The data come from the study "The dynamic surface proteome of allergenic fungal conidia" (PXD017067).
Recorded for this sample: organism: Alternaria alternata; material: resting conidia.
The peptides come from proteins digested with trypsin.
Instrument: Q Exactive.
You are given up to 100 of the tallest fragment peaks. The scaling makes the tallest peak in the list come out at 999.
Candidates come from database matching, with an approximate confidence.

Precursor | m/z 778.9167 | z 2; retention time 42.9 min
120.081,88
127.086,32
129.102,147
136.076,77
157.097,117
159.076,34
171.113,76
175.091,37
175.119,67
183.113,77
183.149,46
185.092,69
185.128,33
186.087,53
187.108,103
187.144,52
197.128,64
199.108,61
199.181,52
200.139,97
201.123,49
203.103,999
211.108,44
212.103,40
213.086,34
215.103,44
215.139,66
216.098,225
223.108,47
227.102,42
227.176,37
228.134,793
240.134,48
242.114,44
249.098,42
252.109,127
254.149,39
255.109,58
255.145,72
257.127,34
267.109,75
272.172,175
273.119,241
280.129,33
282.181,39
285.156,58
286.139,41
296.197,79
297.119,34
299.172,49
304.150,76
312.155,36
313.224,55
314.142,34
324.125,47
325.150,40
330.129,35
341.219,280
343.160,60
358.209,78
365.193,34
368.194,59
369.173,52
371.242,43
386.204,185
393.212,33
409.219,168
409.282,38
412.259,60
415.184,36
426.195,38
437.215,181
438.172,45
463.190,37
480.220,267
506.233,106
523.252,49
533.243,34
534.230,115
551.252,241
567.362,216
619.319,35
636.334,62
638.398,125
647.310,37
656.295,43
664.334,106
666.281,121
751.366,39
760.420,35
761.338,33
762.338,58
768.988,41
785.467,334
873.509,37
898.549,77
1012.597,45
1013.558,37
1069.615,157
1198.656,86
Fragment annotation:
- y(1), 175.12
- y(2), 272.17
- y(3), 371.24
- y(5), 567.36
- y(6), 638.40
- y(7), 785.47
- y(8), 898.55
- y(9), 1012.60
- y(10), 1069.62
- y(11), 1198.66
- b(2), 157.10
- b(3), 228.13
- y(2)-17, 255.15
- a(2), 129.10
- a(3), 200.14
- internal-GNI, 285.16
- internal-PVV, 296.20
- immonium F, 120.08
Putative peptide: GVAMEGNIFAPVVPR - firm
Modifications: none | Molecular formula: C70H113N19O19S | Theoretical neutral mass: 1555.8181 Da | Precursor error: +0.5 ppm | Intensity explained: 30% | Peptide ends: one end was not made by the enzyme | Residues whose order the peaks leave open: G1-V2, P11-V12